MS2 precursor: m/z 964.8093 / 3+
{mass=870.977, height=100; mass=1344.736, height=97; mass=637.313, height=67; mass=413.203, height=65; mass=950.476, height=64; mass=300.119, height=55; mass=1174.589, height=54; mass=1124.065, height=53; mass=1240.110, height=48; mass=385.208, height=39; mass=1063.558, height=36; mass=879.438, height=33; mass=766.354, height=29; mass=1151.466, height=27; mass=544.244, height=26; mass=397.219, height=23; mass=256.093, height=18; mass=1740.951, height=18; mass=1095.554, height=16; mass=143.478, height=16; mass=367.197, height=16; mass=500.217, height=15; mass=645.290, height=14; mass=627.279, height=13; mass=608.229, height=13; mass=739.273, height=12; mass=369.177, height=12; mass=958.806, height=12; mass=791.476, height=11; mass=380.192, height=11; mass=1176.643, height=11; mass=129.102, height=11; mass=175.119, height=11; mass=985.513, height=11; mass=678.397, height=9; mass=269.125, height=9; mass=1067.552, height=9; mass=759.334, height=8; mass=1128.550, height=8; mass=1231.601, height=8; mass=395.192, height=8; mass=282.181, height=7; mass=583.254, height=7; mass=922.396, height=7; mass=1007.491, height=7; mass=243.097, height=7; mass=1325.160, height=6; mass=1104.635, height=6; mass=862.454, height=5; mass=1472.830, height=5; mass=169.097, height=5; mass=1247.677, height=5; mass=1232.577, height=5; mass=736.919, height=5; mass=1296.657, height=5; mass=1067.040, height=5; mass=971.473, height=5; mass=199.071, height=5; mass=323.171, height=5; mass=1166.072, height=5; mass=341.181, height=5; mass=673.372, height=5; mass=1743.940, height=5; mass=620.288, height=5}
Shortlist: {"T[+27.9949]NGIMTGGYNDPGNKPALIALEPMYAR": "tentative", "[+27.9949]-TNGIMTGGYNDPGNKPALIALEPMYAR": "speculative"}
Same sequence; the site is what is uncertain.
Ion assignments (first sequence):
{mass=870.977, height=100 (y16(2+)); mass=1344.736, height=97 (y12); mass=637.313, height=67 (y5); mass=413.203, height=65 (?); mass=950.476, height=64 (y8); mass=300.119, height=55 (?); mass=1174.589, height=54 (y22(2+)); mass=1124.065, height=53 (y21(2+)); mass=1240.110, height=48 (y23(2+)); mass=385.208, height=39 (?); mass=1063.558, height=36 (y9); mass=879.438, height=33 (y7); mass=766.354, height=29 (y6); mass=1151.466, height=27 (?); mass=544.244, height=26 (?); mass=397.219, height=23 (PGNK internal); mass=256.093, height=18 (?); mass=1740.951, height=18 (y16); mass=1095.554, height=16 (y20(2+)); mass=143.478, height=16 (?); mass=367.197, height=16 (?); mass=500.217, height=15 (?); mass=645.290, height=14 (?); mass=627.279, height=13 (?); mass=608.229, height=13 (?); mass=739.273, height=12 (?); mass=369.177, height=12 (?); mass=958.806, height=12 (parent-18(3+)); mass=791.476, height=11 (?); mass=380.192, height=11 (?); mass=1176.643, height=11 (y10); mass=129.102, height=11 (?); mass=175.119, height=11 (y1); mass=985.513, height=11 (y18(2+)); mass=678.397, height=9 (?); mass=269.125, height=9 (PGN internal); mass=1067.552, height=9 (?); mass=759.334, height=8 (?); mass=1128.550, height=8 (b22(2+)); mass=1231.601, height=8 (y23-17(2+)); mass=395.192, height=8 (?); mass=282.181, height=7 (PAL internal); mass=583.254, height=7 (?); mass=922.396, height=7 (?); mass=1007.491, height=7 (b20(2+)); mass=243.097, height=7 (?); mass=1325.160, height=6 (y25(2+)); mass=1104.635, height=6 (?); mass=862.454, height=5 (?); mass=1472.830, height=5 (y13); mass=169.097, height=5 (PA internal); mass=1247.677, height=5 (y11); mass=1232.577, height=5 (?); mass=736.919, height=5 (y13(2+)); mass=1296.657, height=5 (y24(2+)); mass=1067.040, height=5 (y19(2+)); mass=971.473, height=5 (?); mass=199.071, height=5 (?); mass=323.171, height=5 (?); mass=1166.072, height=5 (y22-17(2+)); mass=341.181, height=5 (?); mass=673.372, height=5 (?); mass=1743.940, height=5 (?); mass=620.288, height=5 (y5-17)}

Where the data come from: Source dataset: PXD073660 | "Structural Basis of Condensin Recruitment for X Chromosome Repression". This sample is of Caenorhabditis elegans origin. The study asks how the C. elegans dosage compensation condensin IDC is recruited to the X chromosomes and identifies SDC-3 as an adaptor binding the DPY-27 elbow. Purified recombinant condensin IDC subcomplexes and SDC-3 fragments were cross-linked with BS3 and analysed by cross-linking mass spectrometry to support cryo-EM structural modelling. Proteins were proteolysed with trypsin. Measurements were performed with Orbitrap Ascend as the instrument.